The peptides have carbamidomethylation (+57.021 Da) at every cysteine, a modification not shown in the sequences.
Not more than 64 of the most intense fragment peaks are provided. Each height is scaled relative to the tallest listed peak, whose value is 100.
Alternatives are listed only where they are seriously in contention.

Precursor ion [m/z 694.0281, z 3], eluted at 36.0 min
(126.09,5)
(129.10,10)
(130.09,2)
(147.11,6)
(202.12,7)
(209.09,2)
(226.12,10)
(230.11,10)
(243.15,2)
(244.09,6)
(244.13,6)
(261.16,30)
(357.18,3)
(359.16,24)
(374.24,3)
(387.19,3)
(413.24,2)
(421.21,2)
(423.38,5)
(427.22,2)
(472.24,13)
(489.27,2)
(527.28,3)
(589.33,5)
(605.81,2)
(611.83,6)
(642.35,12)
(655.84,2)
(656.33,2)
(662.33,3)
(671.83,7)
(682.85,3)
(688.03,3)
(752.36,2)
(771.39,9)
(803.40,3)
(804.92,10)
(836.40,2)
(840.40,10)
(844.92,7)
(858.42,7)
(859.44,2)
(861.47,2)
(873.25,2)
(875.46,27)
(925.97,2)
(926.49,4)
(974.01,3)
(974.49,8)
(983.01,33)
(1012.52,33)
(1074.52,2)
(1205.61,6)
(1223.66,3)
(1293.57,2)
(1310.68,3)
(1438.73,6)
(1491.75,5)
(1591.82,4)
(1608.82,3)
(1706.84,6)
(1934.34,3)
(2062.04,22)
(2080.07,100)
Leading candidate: LDKDGIPVSSEAERHELGK, probability 90%
Modified residues: none; Chemical formula: C88H146N26O32; Share of listed intensity explained: 40%; Bond coverage: 6 of 18; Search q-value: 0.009; Taxon: Homo sapiens; Observed mass: 2079.062 Da; Residues the ladder does not order: K3-D4, G5-I6, P7-S10, E11-G18
Interpreted peaks: 147.11 y1; 1438.73 y13; 1608.82 y15; 804.92 y15++; 926.49 y17++; 656.33 y18+++; 472.24 b4; 642.35 b6; 1012.52 b10; 129.10 y1-H2O; 130.09 y1-NH3; 1591.82 y15-NH3; 1706.84 y16-NH3; 662.33 b13-H2O++; 688.03 precursor-H2O+++; 2080.07 precursor

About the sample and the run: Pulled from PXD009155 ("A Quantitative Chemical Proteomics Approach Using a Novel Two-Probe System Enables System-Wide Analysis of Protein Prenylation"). The study covers Homo sapiens and Mus musculus. Digest: trypsin. Tandem mass spectra were obtained on Q Exactive.